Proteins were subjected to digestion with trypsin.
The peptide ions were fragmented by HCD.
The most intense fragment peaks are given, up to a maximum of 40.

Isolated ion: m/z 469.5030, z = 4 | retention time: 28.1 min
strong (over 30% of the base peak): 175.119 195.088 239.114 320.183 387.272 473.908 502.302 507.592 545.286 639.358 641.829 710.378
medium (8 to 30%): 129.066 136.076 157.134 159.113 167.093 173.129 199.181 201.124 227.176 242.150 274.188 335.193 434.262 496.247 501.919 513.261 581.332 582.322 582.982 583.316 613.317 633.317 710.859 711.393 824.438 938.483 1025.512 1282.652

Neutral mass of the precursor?
That works out to 1873.983 Da: (m/z − 1.00728) × 4.

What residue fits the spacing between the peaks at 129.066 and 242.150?
The gap amounts to 113.084; the matching residue is leucine or isoleucine (L/I) at residue mass 113.084.

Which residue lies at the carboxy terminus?
It is arginine (R).

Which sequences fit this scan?
GAILTHGSLSNNAHDIVR [almost certain, 99%]

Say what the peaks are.
y13^3 at 473.91, y5 at 639.36, y4 at 502.30, y12^2 at 641.83, y3 at 387.27, y1 at 175.12, internal TH at 239.11, y14^3 at 507.59, y5^2 at 320.18, internal HG at 195.09, y15^3 at 545.29, y9 at 1025.51, internal IL-CO at 199.18, b2 at 129.07, y12-NH3^2 at 633.32, y9^2 at 513.26, y7 at 824.44, y16^3+i at 583.32, internal SL-CO at 173.13, y8 at 938.48, y12 at 1282.65, internal HG-CO at 167.09, b3 at 242.15, internal SL at 201.12, internal IL at 227.18, y11^2 at 613.32, y16^3 at 582.98, y2 at 274.19

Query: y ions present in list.
y1, y2, y3, y4, y5, y7, y8, y9, y11, y12, y13, y14, y15 and y16.